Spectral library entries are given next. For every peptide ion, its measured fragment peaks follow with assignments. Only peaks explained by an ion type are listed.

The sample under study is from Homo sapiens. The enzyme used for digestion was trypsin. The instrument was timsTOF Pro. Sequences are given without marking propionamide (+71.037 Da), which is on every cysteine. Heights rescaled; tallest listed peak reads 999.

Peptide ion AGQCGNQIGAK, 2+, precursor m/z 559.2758
257.13 : 64 b3
275.17 : 163 y3
300.13 : 44 int. GNQ
346.12 : 77 int. CGN
388.26 : 254 y4
431.22 : 95 y8^2+
474.18 : 149 int. QCGN
486.74 : 215 y9-17^2+
499.29 : 85 y5-17
515.24 : 119 y10-17^2+
516.32 : 102 y5
523.77 : 38 y10^2+
585.21 : 127 b6-17
613.33 : 53 y6-17
630.36 : 168 y6
670.35 : 180 y7-17
687.38 : 957 y7
713.27 : 89 b7-17
730.29 : 73 b7
844.40 : 77 y8-17
861.42 : 999 y8
972.46 : 83 y9-17
989.49 : 53 y9
1029.47 : 37 y10-17
Assignment confidence: very strong, 99%

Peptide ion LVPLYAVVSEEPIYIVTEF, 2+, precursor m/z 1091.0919
374.21 : 462 int. PLY
396.18 : 379 y3
445.24 : 121 int. PLYA
487.29 : 264 int. PIYI
495.24 : 391 y4
544.31 : 173 int. PLYAV
586.36 : 497 b5
608.33 : 491 y5
643.38 : 554 int. PLYAVV
657.40 : 818 b6
756.47 : 775 b7
827.54 : 216 a8
855.53 : 999 b8
1053.60 : 322 b10-18
1110.58 : 139 y9
1200.64 : 516 b11
Assignment confidence: very strong, 99%

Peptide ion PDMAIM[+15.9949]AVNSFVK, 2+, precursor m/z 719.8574
344.13 : 237 b3
387.17 : 248 a4
415.16 : 227 b4
528.25 : 242 b5
662.32 : 365 y12-18^2+
693.40 : 474 y6
711.35 : 370 p-17^2+
746.32 : 541 b7
764.43 : 242 y7
845.39 : 479 b8
847.47 : 582 y8-64
911.47 : 999 y8
1024.54 : 420 y9
Assignment confidence: very strong, 99%